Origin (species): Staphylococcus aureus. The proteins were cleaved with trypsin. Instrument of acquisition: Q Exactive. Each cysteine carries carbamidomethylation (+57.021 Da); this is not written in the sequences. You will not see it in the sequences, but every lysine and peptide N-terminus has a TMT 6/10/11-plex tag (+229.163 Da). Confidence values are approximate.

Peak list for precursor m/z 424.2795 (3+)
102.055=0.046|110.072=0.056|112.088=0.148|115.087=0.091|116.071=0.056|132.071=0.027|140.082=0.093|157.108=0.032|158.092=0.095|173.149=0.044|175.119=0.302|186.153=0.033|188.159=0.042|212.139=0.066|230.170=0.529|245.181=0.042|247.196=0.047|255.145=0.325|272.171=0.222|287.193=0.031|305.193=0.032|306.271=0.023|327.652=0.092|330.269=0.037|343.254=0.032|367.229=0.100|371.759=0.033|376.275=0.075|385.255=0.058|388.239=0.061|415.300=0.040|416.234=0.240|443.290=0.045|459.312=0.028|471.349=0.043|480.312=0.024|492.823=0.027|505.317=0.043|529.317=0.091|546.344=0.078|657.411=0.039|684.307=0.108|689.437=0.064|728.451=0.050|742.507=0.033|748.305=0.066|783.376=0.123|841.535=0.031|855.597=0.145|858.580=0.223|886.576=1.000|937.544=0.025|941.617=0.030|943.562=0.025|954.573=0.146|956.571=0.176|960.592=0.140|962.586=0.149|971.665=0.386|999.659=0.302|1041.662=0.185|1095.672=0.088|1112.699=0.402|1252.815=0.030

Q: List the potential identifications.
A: GEIKIPR
Confidence: 0.99

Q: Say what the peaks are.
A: 886.58 is b4+; 230.17 is whole tag; 971.67 is a5+; 255.15 is y2-NH3+; 175.12 is y1+; 999.66 is b5+; 416.23 is b2+; 858.58 is a4+; 272.17 is y2+; 112.09 is R-NH3 immonium; 855.60 is y5+; 158.09 is y1-NH3+; 529.32 is b3+; 388.24 is a2+; 385.26 is y3+; 102.06 is E immonium; 371.76 is y4++; 742.51 is y4+; 157.11 is y1-H2O+; 287.19 is b1+; 492.82 is y6++